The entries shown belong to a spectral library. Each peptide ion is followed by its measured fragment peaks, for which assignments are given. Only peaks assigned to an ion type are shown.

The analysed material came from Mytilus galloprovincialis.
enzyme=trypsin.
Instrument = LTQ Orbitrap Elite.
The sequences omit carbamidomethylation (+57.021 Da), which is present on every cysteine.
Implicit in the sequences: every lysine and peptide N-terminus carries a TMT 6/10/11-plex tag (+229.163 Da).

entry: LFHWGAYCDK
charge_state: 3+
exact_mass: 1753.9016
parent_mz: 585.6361
moz: [110.069, 120.080, 136.074, 159.091, 230.169, 244.107, 315.257, 343.251, 376.272, 435.743, 462.325, 490.319, 491.298, 599.383, 627.375, 651.328, 814.389, 942.446]
intensity: [47, 7, 12, 100, 56, 6, 15, 45, 28, 7, 15, 82, 10, 29, 43, 24, 9, 13]
ann: ["immonium H", "immonium F", "immonium Y", "immonium W", "intact tag", "internal-WG", "a1", "b1", "y1", "b5++", "a2", "b2", "y2", "a3", "b3", "y3", "y4", "y6"]
How sure: 0.99

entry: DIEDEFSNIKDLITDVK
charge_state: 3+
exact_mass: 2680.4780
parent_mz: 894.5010
moz: [120.081, 230.170, 345.196, 376.275, 430.285, 458.279, 475.343, 587.324, 590.368, 691.416, 702.350, 804.498, 831.393, 917.579, 978.454, 1032.605, 1047.473, 1179.537, 1292.603, 1764.889]
intensity: [26, 100, 65, 35, 15, 12, 42, 16, 11, 31, 52, 14, 32, 15, 13, 12, 9, 22, 15, 27]
ann: ["immonium F", "intact tag", "b1", "y1", "a2", "b2", "y2", "b3", "y3", "y4", "b4", "y5", "b5", "y6", "b6", "y7", "b7-H2O", "b8", "b9", "b11"]
How sure: 0.99

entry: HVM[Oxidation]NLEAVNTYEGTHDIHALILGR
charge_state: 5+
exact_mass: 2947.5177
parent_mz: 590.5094
moz: [110.071, 136.075, 175.118, 216.097, 230.169, 232.140, 253.092, 307.169, 345.223, 367.228, 458.305, 466.295, 571.389, 613.329, 642.428, 727.374, 779.487, 840.455, 892.566, 969.493, 1007.599, 1144.650]
intensity: [100, 86, 30, 15, 68, 20, 17, 30, 25, 69, 35, 51, 28, 17, 55, 92, 71, 59, 28, 60, 52, 15]
ann: ["immonium H", "immonium Y", "y1", "internal-NT", "intact tag", "y2", "internal-HD", "b3++", "y3", "b1", "y4", "b2", "y5", "b3", "y6", "b4", "y7", "b5", "y8", "b6", "y9", "y10"]
How sure: 0.99

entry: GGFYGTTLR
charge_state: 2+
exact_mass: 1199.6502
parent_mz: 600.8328
moz: [120.081, 136.076, 158.093, 175.119, 230.170, 271.177, 288.204, 344.214, 463.287, 491.281, 547.321, 626.352, 654.345, 711.366, 784.420, 794.405, 812.415, 885.467, 913.470]
intensity: [27, 54, 28, 100, 75, 24, 13, 22, 44, 86, 11, 20, 48, 66, 24, 28, 34, 20, 13]
ann: ["immonium F", "immonium Y", "y1-NH3", "y1", "intact tag", "y2-NH3", "y2", "b2", "a3", "b3", "y5", "a4", "b4", "b5", "a6", "b6-H2O", "b6", "a7", "b7"]
How sure: 0.99